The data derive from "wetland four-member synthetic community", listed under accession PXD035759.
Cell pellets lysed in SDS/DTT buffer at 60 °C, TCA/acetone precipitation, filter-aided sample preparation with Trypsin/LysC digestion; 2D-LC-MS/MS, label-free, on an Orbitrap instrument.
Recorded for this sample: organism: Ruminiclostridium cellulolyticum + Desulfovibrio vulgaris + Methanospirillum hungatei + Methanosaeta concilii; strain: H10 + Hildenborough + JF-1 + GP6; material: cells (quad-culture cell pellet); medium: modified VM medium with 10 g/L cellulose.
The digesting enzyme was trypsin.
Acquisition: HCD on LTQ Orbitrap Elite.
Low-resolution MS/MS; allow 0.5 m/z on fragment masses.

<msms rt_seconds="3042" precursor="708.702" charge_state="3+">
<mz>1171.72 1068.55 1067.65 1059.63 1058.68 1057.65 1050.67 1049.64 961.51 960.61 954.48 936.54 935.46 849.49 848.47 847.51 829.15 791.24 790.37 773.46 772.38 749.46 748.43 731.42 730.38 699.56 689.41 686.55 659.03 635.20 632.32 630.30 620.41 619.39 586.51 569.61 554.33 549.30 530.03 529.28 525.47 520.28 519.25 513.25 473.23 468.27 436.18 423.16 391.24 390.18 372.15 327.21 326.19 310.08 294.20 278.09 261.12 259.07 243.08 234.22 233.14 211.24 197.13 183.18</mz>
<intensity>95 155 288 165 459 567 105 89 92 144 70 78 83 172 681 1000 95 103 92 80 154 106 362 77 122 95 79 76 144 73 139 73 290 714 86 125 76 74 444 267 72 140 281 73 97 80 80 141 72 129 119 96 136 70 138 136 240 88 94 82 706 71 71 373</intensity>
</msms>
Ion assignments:
847.51,y7
619.39,y5
233.14,a2
848.47,y7 isotope
1057.65,y9
1058.68,y9 isotope
748.43,y6
620.41,y5 isotope
1067.65,b9
519.25,b4
529.28,y9++
261.12,b2
1068.55,b9 isotope
772.38,b7-H2O
960.61,y8
659.03,y11-H2O++
423.16,y3
632.32,b5
294.20,y2
390.18,b3
730.38,y6-H2O
372.15,b3-H2O
749.46,y6 isotope
1171.72,y10
790.37,b7
961.51,y8 isotope
586.51,y10++
935.46,b8-H2O
773.46,b7-H2O isotope
689.41,b6
630.30,b11-H2O++
525.47,b9-H2O++
Possible peptides:
1) FIEEIGTYNPIVEPVQ[Deamidated]FK	confident, 98%
Modifications: deamidation on Q16
Intensity explained: 69%
Backbone bonds with an ion: 14 of 17
Protein: Small ribosomal subunit protein bS16 (rpsP, B8I7T2)
Position in protein: 33-50
Observed mass: 2123.084 Da
Order taken from the database: F1-I2, P14-V15, F17-K18